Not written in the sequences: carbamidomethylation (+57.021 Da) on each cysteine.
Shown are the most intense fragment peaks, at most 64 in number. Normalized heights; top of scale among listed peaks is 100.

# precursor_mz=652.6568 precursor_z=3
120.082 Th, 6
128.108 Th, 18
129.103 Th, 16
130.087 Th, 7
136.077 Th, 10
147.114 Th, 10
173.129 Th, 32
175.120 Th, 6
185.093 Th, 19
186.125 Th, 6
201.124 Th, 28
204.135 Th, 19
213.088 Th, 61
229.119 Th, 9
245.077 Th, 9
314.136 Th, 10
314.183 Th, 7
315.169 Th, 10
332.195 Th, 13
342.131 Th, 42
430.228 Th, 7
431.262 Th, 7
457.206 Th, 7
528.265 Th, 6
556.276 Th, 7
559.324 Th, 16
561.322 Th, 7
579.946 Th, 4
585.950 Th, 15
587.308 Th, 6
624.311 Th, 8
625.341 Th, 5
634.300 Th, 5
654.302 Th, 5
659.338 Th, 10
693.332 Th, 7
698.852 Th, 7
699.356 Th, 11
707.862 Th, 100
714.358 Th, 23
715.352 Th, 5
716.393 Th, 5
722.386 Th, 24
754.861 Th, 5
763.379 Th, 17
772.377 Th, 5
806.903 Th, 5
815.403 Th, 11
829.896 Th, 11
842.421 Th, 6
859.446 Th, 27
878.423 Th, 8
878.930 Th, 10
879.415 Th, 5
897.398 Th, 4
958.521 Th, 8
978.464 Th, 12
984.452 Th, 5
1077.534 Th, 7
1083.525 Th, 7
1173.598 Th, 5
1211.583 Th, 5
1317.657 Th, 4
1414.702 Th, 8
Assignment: VTPDEPGSSQVHYGAVQGK (confident, 99%)
PTMs: none; Chemical formula: C84H130N24O30; Calculated mass: 1954.9385 Da; Precursor mass error: +5.2 ppm; Observed mass: 1954.949 Da
Annotated peaks:
ion	m/z
y1-H2O	129.10
y1-NH3	130.09
Imm-Y	136.08
y1	147.11
a2	173.13
internal PD-CO	185.09
y2-H2O	186.13
b2	201.12
y2	204.14
internal PD	213.09
internal DE	245.08
internal TPD	314.14
y3-H2O	314.18
y3-NH3	315.17
y3	332.20
internal PDE	342.13
y8++	430.23
y4	431.26
internal PGSSQ	457.21
internal PGSSQV	556.28
y6	559.32
y17+++	585.95
y11++	587.31
y13++	659.34
y14-H2O++	698.85
y14-NH3++	699.36
y14++	707.86
y7	722.39
y15-H2O++	763.38
y15++	772.38
y16++	829.90
y8-NH3	842.42
y8	859.45
y17++	878.42
y17++ iso1	878.93
y9	958.52
y11	1173.60
y13	1317.66
y14	1414.70

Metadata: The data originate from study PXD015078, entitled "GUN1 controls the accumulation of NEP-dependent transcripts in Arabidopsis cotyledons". The sample originates from Arabidopsis thaliana. Experimental condition: strain: Col-0; genotype: wild type; material: seedlings (cotyledons); treatment: lincomycin; time: 6 days after sowing; extract: soluble protein fraction. Proteins were digested with trypsin. Data were collected on Q Exactive.